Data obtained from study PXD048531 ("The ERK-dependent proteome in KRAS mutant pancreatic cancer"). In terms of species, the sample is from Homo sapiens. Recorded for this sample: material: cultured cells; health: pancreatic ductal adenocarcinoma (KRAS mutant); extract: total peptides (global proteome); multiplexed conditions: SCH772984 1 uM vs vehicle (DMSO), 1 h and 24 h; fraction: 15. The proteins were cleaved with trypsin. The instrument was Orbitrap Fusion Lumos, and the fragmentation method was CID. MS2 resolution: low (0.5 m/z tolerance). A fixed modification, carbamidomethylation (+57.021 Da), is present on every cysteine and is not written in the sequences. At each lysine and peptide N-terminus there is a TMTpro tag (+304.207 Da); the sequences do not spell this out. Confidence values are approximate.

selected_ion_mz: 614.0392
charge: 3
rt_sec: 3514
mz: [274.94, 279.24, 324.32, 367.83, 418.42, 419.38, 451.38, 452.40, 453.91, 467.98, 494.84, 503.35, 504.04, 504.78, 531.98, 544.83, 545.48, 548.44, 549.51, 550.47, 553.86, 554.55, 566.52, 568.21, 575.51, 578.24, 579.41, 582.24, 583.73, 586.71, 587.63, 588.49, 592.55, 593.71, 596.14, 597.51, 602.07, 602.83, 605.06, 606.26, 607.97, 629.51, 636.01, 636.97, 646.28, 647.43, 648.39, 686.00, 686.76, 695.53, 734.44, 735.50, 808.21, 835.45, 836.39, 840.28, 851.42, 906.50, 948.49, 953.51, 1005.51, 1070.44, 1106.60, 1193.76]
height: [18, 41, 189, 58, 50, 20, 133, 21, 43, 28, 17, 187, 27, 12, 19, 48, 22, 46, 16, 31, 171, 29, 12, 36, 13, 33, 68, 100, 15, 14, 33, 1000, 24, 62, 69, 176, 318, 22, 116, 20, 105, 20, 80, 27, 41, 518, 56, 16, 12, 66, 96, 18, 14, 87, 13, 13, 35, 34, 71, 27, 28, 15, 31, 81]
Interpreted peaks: 588.49 [b(9)-H2O++]; 647.43 [y(3)]; 602.07 [y(9)-H2O++]; 324.32 [y(3)++]; 503.35 [b(7)++]; 597.51 [b(9)++]; 553.86 [b(8)++]; 451.38 [y(1)]; 607.97 [precursor-H2O+++]; 734.44 [y(4)]; 835.45 [y(5)]; 1193.76 [b(9)]; 695.53 [b(11)++]; 367.83 [y(4)++]; 648.39 [y(3) M+1]; 453.91 [b(6)++]; 906.50 [b(6)]; 550.47 [y(2)]; 1106.60 [b(8)]; 467.98 [y(6)++]; 1005.51 [b(7)]; 592.55 [a(3)]; 452.40 [y(1) M+1]; 735.50 [y(4) M+1]; 836.39 [y(5) M+1]
Match: LTTTGQVTSPVK
Confidence: very high
Modified residues: only the fixed ones
Intensity explained: 72%
Backbone bonds with an ion: 6 of 11
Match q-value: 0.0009
Protein match: DNA ligase 3 (LIG3, P49916)
Position in protein: 202-213
Organism: Homo sapiens
Observed mass: 1839.096 Da
Stretches of unproven order: L1-Q6